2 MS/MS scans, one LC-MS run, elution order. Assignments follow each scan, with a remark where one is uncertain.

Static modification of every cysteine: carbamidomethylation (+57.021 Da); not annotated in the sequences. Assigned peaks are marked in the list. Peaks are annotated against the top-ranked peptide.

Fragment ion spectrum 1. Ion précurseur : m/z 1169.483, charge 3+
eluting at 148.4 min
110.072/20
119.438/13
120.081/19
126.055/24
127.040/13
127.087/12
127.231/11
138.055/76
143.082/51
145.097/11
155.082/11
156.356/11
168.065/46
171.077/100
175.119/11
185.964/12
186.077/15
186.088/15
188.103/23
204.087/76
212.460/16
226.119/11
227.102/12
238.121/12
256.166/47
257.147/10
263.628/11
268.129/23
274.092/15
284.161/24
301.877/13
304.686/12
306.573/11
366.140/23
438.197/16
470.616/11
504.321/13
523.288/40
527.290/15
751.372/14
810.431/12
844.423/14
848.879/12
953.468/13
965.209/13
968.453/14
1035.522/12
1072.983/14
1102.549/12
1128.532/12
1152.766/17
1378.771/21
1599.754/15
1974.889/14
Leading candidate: no confident match

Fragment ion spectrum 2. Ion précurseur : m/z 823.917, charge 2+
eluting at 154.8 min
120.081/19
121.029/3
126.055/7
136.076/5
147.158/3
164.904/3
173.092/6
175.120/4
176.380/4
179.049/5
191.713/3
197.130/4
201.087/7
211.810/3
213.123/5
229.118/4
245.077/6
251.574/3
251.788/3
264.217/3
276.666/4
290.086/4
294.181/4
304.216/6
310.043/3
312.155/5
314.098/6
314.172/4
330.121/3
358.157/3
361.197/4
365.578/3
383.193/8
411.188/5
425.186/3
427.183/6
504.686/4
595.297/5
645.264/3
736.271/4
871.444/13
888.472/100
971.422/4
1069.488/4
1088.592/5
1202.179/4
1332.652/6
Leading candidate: unknown
A peptide near this m/z would explain some peaks: EALDESIPPVSFWR, 2+, precursor 823.42. Ions: 175.12 [y1] | 201.09 [b2] | 314.17 [b3] | 361.20 [y2] | 595.30 [y4] | 888.47 [y7] | 1088.59 [y9] | 1332.65 [y11]

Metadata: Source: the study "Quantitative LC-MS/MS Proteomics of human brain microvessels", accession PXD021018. The sample was sourced from Homo sapiens. Brain microvessel protein solubilised with sodium deoxycholate, FASP digestion with Lys-C and trypsin, C18 desalting; 180 min reversed-phase gradient on UltiMate 3000 nanoLC coupled to Q Exactive HF, positive mode data-dependent acquisition. Sample details: material: brain microvessels; extract: tryptic peptides (FASP). Protein cleavage by trypsin. Instrument: Q Exactive HF; fragmentation: HCD.